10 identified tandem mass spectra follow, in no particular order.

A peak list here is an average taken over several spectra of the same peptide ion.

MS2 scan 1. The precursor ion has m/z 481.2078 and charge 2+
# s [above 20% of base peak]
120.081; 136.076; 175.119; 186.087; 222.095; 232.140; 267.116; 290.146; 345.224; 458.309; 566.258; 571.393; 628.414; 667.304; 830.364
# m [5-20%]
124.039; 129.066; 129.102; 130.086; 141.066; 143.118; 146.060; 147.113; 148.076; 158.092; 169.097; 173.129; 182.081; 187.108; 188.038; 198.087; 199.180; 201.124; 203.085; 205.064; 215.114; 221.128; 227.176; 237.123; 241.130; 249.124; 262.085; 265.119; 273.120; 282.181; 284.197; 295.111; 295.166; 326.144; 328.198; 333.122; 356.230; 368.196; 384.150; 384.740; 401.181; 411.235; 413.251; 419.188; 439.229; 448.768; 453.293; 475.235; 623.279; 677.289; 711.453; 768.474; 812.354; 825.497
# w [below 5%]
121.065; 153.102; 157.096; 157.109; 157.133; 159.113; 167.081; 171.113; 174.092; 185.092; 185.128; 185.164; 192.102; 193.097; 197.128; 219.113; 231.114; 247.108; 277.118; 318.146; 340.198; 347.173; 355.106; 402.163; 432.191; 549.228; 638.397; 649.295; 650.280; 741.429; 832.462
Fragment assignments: y1 = 175.119; y2 = 290.146; y3 = 419.188; y4 = 566.258; y5 = 667.304; y6 = 830.364; b2 = 295.111; y1-H2O = 157.109; y1-NH3 = 158.092; y2-NH3 = 273.120; y3-H2O = 401.181; y3-NH3 = 402.163; y4-NH3 = 549.228; y5-H2O = 649.295; y5-NH3 = 650.280; y6-H2O = 812.354; a2 = 267.116; imm(F) = 120.081; imm(Y) = 136.076
Peptide call: MYTFEDR [99%]
Source protein: Histidine--tRNA ligase (hisS, P60906)

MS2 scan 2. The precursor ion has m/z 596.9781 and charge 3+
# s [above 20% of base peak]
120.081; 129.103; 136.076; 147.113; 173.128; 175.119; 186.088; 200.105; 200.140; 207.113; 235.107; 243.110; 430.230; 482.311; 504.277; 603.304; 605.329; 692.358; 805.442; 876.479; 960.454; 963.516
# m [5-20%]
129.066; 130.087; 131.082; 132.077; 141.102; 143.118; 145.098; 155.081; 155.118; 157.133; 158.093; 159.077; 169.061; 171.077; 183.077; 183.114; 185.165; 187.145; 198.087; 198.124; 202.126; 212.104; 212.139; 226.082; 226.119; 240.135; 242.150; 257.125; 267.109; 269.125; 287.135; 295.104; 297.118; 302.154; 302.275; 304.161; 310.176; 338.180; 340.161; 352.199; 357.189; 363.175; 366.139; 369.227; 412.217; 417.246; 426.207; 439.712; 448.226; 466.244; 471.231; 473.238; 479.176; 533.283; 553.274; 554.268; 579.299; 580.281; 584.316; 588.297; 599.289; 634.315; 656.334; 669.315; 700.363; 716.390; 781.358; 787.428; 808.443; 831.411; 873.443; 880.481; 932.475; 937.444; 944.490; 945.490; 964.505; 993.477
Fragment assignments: y1 = 175.119; y2 = 304.161; y3 = 417.246; y4 = 504.277; y5 = 605.329; y6 = 692.358; y7 = 805.442; y8 = 876.479; y9 = 963.516; b5 = 584.316; y1-NH3 = 158.093; y2-NH3 = 287.135; y5-NH3 = 588.297; y7-H2O = 787.428; y8-NH3 2+ = 430.230; b8-H2O 2+ = 448.226; int. NKN = 357.189; y9 M+1 = 964.505
Peptide call: NNINKNQSALSTSIER [99%]

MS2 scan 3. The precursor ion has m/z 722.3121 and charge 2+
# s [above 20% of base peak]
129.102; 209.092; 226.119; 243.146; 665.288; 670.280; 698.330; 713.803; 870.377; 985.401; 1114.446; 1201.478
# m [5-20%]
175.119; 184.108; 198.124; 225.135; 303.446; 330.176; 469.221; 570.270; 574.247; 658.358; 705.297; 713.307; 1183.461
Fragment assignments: y1 = 175.119; y3 = 469.221; y4 = 570.270; y5 = 698.330; y7 = 870.377; y8 = 985.401; y9 = 1114.446; y10 = 1201.478; y11 2+ = 665.288; b2 = 243.146; b3 = 330.176; b5 = 574.247; y10-H2O = 1183.461; b2-H2O = 225.135; b2-NH3 = 226.119; precursor-H2O 2+ = 713.307; precursor-NH3 2+ = 713.803
Peptide call: NKSEDGDQTYMR [99%]

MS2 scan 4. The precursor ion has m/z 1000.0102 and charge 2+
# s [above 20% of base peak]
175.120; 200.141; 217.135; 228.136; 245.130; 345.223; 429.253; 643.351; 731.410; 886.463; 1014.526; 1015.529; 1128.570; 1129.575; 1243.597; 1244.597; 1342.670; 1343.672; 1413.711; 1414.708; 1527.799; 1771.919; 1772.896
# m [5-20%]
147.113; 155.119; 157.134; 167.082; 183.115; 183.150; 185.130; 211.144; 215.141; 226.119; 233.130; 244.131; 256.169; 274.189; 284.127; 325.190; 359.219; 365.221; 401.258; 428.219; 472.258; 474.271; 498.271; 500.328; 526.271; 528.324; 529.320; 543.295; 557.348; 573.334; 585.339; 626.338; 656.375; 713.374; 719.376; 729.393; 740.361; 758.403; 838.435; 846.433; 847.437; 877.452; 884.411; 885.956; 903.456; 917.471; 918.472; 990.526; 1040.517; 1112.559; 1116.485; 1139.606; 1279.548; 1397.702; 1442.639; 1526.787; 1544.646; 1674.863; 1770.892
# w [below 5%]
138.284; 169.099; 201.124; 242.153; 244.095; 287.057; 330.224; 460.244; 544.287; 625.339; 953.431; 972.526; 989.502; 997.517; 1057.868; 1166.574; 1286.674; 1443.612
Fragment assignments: y1 = 175.120; y2 = 274.189; y3 = 345.223; y4 = 474.271; y5 = 573.334; y7 = 731.410; y8 = 846.433; y9 = 917.471; y10 = 1014.526; y11 = 1129.575; y12 = 1244.597; y13 = 1343.672; y14 = 1414.708; y15 = 1527.799; y16 = 1674.863; y17 = 1771.919; y17 2+ = 886.463; b2 = 228.136; b3 = 325.190; b4 = 472.258; b5 = 585.339; b6 = 656.375; y6-H2O = 626.338; y7-H2O = 713.374; y10-NH3 = 997.517; y11-NH3 = 1112.559; y14-NH3 = 1397.702; y17-H2O 2+ = 877.452; a2 = 200.141; a5 = 557.348; int. LA-CO = 157.134; int. PA = 169.099; int. IP-CO = 183.150; int. LA = 185.130; int. IP = 211.144; int. PF-CO = 217.135; int. PF = 245.130; int. N(+0.98)PA = 284.127; int. PFLA = 429.253; int. PFLAV = 528.324; int. PFLAVD = 643.351; int. PFLAV M+1 = 529.320; y8 M+1 = 847.437; y9 M+1 = 918.472; y10 M+1 = 1015.529; y17 M+1 = 1772.896
Peptide call: NIPFLAVDN(+0.98)PADSAVEAVR [99%]
Source protein: Tyrosine-protein kinase etk (etk, P38134)

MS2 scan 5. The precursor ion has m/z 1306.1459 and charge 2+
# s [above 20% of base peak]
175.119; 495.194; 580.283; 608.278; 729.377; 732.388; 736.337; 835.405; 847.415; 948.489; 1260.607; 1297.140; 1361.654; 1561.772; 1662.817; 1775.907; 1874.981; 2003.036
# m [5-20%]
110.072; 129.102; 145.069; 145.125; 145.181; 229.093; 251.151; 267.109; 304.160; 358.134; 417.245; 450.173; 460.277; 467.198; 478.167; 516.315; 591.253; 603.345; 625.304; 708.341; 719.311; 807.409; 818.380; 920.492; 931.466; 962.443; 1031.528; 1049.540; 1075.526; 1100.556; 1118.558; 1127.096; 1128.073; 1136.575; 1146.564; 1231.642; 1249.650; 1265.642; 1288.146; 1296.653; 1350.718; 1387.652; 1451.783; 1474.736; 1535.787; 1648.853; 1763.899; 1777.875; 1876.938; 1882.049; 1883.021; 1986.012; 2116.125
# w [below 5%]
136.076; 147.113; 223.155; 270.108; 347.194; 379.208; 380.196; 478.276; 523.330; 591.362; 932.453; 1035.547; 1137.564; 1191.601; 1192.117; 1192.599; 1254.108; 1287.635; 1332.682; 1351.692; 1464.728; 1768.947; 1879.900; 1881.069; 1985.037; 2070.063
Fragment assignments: y1 = 175.119; y2 = 304.160; y3 = 417.245; y4 = 516.315; y5 = 603.345; y6 = 732.388; y7 = 847.415; y8 = 962.443; y9 = 1075.526; y10 = 1146.564; b2 = 229.093; b3 = 358.134; b4 = 495.194; b5 = 608.278; b6 = 736.337; b7 = 835.405; b8 = 948.489; b9 = 1049.540; b10 = 1136.575; b11 = 1249.650; b17 = 1879.900; y18-H2O = 1986.012; b4-NH3 = 478.167; b5-NH3 = 591.253; b6-NH3 = 719.311; b7-NH3 = 818.380; b8-NH3 = 931.466; b9-H2O = 1031.528; b10-H2O = 1118.558; b11-H2O = 1231.642; b12-H2O = 1332.682; a4 = 467.198; a5 = 580.283; a6 = 708.341; a7 = 807.409; a8 = 920.492; precursor-H2O 2+ = 1297.140; int. HI-CO = 223.155; int. HI = 251.151; int. EH = 267.109; int. HIQ = 379.208; int. EHI = 380.196; int. HIQV = 478.276; imm(H) = 110.072; b8-NH3 M+1 = 932.453; b10 M+1 = 1137.564
Peptide call: NNEHIQVITSLTN(+0.98)ALDDESVIER [98%]
Source protein: PTS system mannitol-specific EIICBA component (mtlA, P00550)

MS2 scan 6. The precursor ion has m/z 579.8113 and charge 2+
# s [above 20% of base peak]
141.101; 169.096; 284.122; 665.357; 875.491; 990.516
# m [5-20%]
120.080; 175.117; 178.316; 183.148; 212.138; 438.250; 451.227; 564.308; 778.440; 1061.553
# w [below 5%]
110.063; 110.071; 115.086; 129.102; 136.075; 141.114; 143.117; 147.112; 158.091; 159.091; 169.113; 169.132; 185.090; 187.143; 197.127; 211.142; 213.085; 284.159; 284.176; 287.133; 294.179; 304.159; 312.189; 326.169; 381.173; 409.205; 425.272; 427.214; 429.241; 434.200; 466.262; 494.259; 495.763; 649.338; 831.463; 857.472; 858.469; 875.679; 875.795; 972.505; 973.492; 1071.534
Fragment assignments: y1 = 175.117; y2 = 304.159; y3 = 451.227; y4 = 564.308; y5 = 665.357; y6 = 778.440; y7 = 875.491; y7 2+ = 438.250; y8 = 990.516; y8 2+ = 495.763; y9 = 1061.553; b2 = 169.096; b3 = 284.122; b4 = 381.173; b5 = 494.259; y1-NH3 = 158.091; y2-NH3 = 287.133; y3-NH3 = 434.200; y7-NH3 = 858.469; y7-H2O 2+ = 429.241; y8-H2O = 972.505; y8-NH3 = 973.492; a2 = 141.101; a5 = 466.262; int. PL-CO = 183.148; int. DP-CO = 185.090; int. PL = 211.142; int. DP = 213.085; int. PLT-H2O = 294.179; int. PLT = 312.189; int. DPL = 326.169; int. PLTL = 425.272; int. DPLT = 427.214; imm(F) = 120.080
Peptide call: PADPLTLFER [99%]
Source protein: Pyridoxine/pyridoxamine 5'-phosphate oxidase (pdxH, P0AFI7)

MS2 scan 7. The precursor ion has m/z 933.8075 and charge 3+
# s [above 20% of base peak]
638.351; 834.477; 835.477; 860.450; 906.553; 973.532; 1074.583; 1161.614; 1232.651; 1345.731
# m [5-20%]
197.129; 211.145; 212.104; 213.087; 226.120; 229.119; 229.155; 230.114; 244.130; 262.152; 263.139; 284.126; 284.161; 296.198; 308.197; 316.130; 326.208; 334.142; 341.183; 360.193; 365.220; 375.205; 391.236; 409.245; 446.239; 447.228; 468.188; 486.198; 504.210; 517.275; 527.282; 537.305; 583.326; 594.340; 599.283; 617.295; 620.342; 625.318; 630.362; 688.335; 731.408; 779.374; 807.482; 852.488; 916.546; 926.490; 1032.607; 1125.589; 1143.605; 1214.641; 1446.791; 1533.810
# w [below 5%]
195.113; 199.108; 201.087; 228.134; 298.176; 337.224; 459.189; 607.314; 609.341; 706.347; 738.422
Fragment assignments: y3 = 375.205; y4 = 446.239; y5 = 517.275; y6 = 630.362; y7 = 731.408; y8 = 860.450; y9 = 973.532; y10 = 1074.583; y11 = 1161.614; y12 = 1232.651; y13 = 1345.731; y14 = 1446.791; y15 = 1533.810; y11-H2O = 1143.605; y12-H2O = 1214.641; b3-CH4SO = 284.161; b4-NH3 = 459.189; int. AE = 201.087; int. VQ = 228.134; int. EGF-H2O = 316.130; int. EGF = 334.142
Peptide call: M(+15.99)TVQELSKEGFSTLASTIETLAAAER [99%]

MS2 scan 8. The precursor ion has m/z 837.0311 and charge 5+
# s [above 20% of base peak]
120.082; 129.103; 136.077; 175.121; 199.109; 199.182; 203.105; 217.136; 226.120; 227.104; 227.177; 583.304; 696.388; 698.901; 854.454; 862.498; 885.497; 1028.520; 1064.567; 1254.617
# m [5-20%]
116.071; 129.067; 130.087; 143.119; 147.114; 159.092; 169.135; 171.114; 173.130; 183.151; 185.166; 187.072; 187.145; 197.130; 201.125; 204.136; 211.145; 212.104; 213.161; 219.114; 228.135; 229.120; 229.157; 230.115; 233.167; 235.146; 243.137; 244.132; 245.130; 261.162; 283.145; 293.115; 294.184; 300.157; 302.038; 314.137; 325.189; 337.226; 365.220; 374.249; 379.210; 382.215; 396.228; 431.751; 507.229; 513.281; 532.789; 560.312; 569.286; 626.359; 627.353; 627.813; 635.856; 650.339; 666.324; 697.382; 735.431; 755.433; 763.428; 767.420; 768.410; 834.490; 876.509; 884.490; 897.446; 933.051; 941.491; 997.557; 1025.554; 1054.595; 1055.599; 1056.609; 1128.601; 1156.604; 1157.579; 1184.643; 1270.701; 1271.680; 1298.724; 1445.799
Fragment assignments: y1 = 147.114; y2 = 294.184; y9 = 1064.567; y9 2+ = 532.789; b2 2+ = 136.077; b6 = 650.339; b7 = 763.428; b7 2+ = 382.215; b8 = 862.498; b8 2+ = 431.751; b9 = 1025.554; b9 2+ = 513.281; b10 = 1156.604; y1-H2O = 129.103; y1-NH3 = 130.087; a7 = 735.431; a8 = 834.490; a9 = 997.557; a10 = 1128.601; int. PQG = 283.145; int. LDA = 300.157; int. TDP = 314.137; int. PQGL = 396.228; int. PFFD = 507.229; imm(F) = 120.082
Peptide call: NRPPQGLVYMPFFDAAQLVN(+0.98)KLTLDATDPLSKETDFK [90%]
Source protein: Periplasmic nitrate reductase (napA, P33937)

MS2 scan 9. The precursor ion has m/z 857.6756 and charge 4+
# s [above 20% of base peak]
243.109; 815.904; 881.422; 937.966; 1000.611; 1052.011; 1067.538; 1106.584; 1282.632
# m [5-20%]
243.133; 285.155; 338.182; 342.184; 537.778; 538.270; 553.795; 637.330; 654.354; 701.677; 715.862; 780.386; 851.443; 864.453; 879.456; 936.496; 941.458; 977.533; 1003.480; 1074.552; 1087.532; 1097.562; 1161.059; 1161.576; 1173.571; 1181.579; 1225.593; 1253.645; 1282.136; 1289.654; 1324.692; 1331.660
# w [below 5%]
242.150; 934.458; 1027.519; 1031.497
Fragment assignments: y9 = 1074.552; y9 2+ = 537.778; y12 2+ = 715.862; y13 2+ = 780.386; y14 2+ = 815.904; y15 2+ = 881.422; y16 2+ = 937.966; y17 2+ = 1003.480; y18 2+ = 1052.011; y18 3+ = 701.677; y19 2+ = 1087.532; y20 2+ = 1161.059; y21 2+ = 1225.593; y22 2+ = 1282.136; y23 2+ = 1331.660; int. QL = 242.150; int. IE = 243.133; int. THV = 338.182; int. PML = 342.184; y20 2+ M+1 = 1161.576; y22 2+ M+1 = 1282.632
Peptide call: N(+0.98)LGIETHVIEFAPMLMAEQLDQMGGEQLRR [90%]
Source protein: Nitrite reductase (NADH) large subunit (nirB, P08201)

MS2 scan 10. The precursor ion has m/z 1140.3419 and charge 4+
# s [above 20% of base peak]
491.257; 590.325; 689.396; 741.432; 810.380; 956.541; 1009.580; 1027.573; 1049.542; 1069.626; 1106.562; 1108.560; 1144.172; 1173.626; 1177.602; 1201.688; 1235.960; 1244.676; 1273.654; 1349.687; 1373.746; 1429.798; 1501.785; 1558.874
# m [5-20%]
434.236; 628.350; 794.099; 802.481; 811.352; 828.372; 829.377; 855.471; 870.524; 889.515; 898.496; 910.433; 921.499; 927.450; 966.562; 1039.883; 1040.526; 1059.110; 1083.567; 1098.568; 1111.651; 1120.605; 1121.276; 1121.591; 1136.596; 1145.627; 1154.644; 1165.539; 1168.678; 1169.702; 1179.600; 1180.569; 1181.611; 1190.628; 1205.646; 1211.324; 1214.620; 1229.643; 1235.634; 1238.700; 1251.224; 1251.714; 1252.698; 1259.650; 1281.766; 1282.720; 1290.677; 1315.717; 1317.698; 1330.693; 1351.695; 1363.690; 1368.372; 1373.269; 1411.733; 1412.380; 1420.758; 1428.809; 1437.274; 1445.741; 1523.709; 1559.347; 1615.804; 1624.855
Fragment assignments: y4 = 434.236; y5 = 491.257; y6 = 590.325; y7 = 689.396; y8 = 802.481; y9 = 889.515; y10 = 1049.542; y11 = 1106.562; y12 = 1177.602; y13 = 1290.677; y34 3+ = 1108.560; y43 3+ = 1411.733; b29 2+ = 1420.758; y13-NH3 = 1273.654
Peptide call: N(+0.98)PLVKPDSQAIALAAGASDVIGNAHIVDTLDEALAGC(+57.02)SLVVGTSAR [85%]; or NPLVKPDSQAIALAAGASDVIGN(+0.98)AHIVDTLDEALAGC(+57.02)SLVVGTSAR [5%]
These differ only in where the modification sits.
Source protein: tRNA (cytidine/uridine-2'-O-)-methyltransferase TrmJ (trmJ, P0AE01)

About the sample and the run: Material from Escherichia coli was analysed. MS2 fragmentation method: HCD.